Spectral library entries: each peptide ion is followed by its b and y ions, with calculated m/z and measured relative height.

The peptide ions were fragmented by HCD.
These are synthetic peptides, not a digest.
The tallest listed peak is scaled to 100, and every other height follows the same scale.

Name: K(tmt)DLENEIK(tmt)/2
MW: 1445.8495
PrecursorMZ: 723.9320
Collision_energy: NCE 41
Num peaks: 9
376.276 100 y1
489.360 48 y2
618.402 53 y3
715.419 17 b4
732.445 4 y4
829.462 64 b5
958.504 34 b6
1071.588 12 b7
1089.599 6 y7

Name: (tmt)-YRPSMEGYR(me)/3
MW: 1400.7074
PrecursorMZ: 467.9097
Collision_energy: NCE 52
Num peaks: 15
189.135 100 y1
275.171 5 b2²⁺
323.697 9 b3²⁺
352.198 7 y2
367.213 5 b4²⁺
393.234 50 b1
409.219 38 y3
432.734 2 b5²⁺
497.255 3 b6²⁺
538.262 13 y4
549.335 1 b2
607.297 1 b8²⁺
669.302 6 y5
756.334 9 y6
853.387 8 y7

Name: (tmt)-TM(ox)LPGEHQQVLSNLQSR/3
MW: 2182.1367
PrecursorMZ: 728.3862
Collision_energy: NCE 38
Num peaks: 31
175.119 29 y1
262.151 11 y2
331.218 15 b1
390.210 11 y3
478.253 21 b2
503.294 12 y4
506.260 34 b7²⁺
570.289 36 b8²⁺
591.337 40 b3
617.337 20 y5
634.319 33 b9²⁺
655.352 13 y11²⁺
683.853 12 b10²⁺
704.369 68 y6
740.395 5 b11²⁺
745.412 15 b5
748.384 3 y13²⁺
796.911 18 y14²⁺
817.453 100 y7
840.932 4 b13²⁺
853.453 4 y15²⁺
874.454 64 b6
897.474 2 b14²⁺
916.521 74 y8
1011.513 10 b7
1044.580 88 y9
1139.572 3 b8
1172.638 42 y10
1309.697 6 y11
1495.761 3 y13
1592.814 5 y14

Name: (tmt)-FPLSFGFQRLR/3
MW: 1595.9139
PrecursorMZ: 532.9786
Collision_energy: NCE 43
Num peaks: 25
175.119 38 y1
286.685 2 y4²⁺
288.203 10 y2
360.219 1 y5²⁺
377.239 100 b1
388.730 4 y6²⁺
444.304 2 y3
462.264 4 y7²⁺
474.291 8 b2
505.780 6 y8²⁺
562.322 4 y9²⁺
572.363 2 y4
587.375 22 b3
610.849 53 y10²⁺
655.366 5 b9²⁺
674.407 23 b4
711.908 3 b10²⁺
719.431 1 y5
776.453 5 y6
821.476 2 b5
878.497 5 b6
923.521 3 y7
1010.553 4 y8
1123.637 2 y9
1220.690 2 y10

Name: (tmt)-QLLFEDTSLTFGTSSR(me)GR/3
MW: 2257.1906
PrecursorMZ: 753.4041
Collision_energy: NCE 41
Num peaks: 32
120.081 68 imm. F
175.119 15 y1
232.140 15 y2
245.148 1 y4²⁺
288.664 3 y5²⁺
339.188 2 y6²⁺
358.229 73 b1
367.699 5 y7²⁺
441.233 8 y8²⁺
471.313 77 b2
489.289 1 y4
491.757 9 y9²⁺
548.299 4 y10²⁺
576.321 3 y5
584.397 100 b3
591.815 5 y11²⁺
642.339 31 y12²⁺
677.369 3 y6
699.852 4 y13²⁺
731.465 44 b4
734.390 8 y7
764.374 2 y14²⁺
837.908 5 y15²⁺
860.508 19 b5
881.459 6 y8
894.450 3 y16²⁺
950.992 3 y17²⁺
975.535 30 b6
982.506 4 y9
1042.547 3 b17²⁺
1076.583 5 b7
1163.615 6 b8

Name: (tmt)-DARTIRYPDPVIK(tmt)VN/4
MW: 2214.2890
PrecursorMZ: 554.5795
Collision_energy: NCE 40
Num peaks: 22
133.061 4 y1
232.129 2 y2
286.671 5 b3²⁺
314.861 6 b6³⁺
337.195 1 b4²⁺
345.197 60 b1
369.215 1 b7³⁺
393.737 1 b5²⁺
401.566 3 b8³⁺
439.909 100 b9³⁺
471.788 2 b6²⁺
472.260 5 b10³⁺
505.282 2 b11³⁺
589.387 8 y3
601.846 1 b8²⁺
624.374 3 y14³⁺
659.359 11 b9²⁺
702.471 6 y4
757.420 2 b11²⁺
813.962 1 b12²⁺
822.488 1 y12²⁺
898.592 16 y6

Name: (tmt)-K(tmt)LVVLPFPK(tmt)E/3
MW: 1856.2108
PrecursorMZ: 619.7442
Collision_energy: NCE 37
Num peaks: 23
294.218 7 b1²⁺
301.689 6 y3²⁺
350.760 24 b2²⁺
375.223 3 y4²⁺
400.294 87 b3²⁺
423.750 4 y5²⁺
449.828 100 b4²⁺
480.292 2 y6²⁺
505.318 6 y2
506.370 64 b5²⁺
554.897 3 b6²⁺
587.428 5 b1
602.371 73 y3
628.431 4 b7²⁺
700.512 4 b2
749.440 11 y4
799.581 9 b3
846.492 36 y5
898.649 11 b4
959.576 6 y6
1011.733 8 b5
1058.645 3 y7
1255.854 1 b7

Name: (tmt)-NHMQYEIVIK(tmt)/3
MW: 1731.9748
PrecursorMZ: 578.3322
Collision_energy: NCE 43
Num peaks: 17
241.140 22 b2²⁺
306.660 18 b3²⁺
344.213 33 b1
370.689 86 b4²⁺
376.276 68 y1
452.221 14 b5²⁺
481.272 100 b2
489.360 66 y2
516.742 12 b6²⁺
588.428 35 y3
612.313 41 b3
701.512 12 y4
740.371 16 b4
830.555 4 y5
903.434 3 b5
993.618 2 y6
1032.477 3 b6